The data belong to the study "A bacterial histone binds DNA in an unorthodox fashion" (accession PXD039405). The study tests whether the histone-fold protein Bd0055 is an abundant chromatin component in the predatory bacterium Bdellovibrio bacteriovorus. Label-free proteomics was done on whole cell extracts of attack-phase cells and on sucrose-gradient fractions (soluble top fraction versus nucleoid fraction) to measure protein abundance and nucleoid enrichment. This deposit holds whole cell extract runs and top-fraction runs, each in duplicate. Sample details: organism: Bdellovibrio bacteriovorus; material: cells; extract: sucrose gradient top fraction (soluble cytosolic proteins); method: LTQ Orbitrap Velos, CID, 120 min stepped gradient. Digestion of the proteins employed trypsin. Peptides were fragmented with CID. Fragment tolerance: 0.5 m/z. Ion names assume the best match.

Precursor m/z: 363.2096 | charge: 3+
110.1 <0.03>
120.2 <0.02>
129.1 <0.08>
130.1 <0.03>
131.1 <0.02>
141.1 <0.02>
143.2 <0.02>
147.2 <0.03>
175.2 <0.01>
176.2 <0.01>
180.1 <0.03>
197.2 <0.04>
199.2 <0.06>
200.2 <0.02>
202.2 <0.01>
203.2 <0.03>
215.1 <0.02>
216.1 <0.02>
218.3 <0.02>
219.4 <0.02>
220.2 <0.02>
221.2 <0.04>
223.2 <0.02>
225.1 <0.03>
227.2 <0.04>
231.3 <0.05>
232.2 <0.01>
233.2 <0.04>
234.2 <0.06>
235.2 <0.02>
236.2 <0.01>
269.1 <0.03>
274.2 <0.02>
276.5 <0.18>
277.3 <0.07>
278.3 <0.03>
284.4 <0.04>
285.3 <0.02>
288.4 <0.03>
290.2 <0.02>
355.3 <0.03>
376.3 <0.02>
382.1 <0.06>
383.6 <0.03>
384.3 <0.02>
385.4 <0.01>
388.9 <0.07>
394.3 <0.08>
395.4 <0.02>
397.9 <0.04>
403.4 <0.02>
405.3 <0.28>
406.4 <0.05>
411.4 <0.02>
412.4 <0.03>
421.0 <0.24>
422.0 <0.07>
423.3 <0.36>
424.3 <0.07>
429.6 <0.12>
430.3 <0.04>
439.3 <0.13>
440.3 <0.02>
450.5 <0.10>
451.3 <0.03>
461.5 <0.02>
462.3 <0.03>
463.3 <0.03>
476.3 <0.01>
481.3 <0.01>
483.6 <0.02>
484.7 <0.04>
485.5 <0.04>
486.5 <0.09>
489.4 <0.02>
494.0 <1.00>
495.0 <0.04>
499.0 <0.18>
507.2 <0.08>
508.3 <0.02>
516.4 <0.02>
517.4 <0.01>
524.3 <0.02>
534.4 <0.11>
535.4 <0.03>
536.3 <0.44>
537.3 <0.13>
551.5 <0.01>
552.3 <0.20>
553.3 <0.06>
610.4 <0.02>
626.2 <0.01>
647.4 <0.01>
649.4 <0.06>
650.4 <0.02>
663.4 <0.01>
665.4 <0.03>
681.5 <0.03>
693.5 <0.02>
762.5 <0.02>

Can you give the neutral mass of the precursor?
Evaluating 3 × (m/z − 1.00728) gives 1086.607 Da.

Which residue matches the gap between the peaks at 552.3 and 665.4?
The difference is 113.1, which corresponds to leucine or isoleucine (L/I), residue mass 113.1.

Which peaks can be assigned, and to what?
* 147.2 = y1
* 423.3 = y3
* 536.3 = y4
* 649.4 = y5
* 762.5 = y6
* 450.5 = y7(2+)
* 494.0 = y8(2+)
* 439.3 = b4
* 552.3 = b5
* 665.4 = b6
* 405.3 = y3-H2O
* 534.4 = b5-H2O
* 110.1 = imm(H)
* 406.4 = y3-H2O M+1
* 424.3 = y3 M+1
* 440.3 = b4 M+1
* 535.4 = b5-H2O M+1
* 537.3 = y4 M+1
* 553.3 = b5 M+1
* 650.4 = y5 M+1

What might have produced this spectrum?
TSHILIEFK
Conf.: secure, 99%
Not ruled out: n/a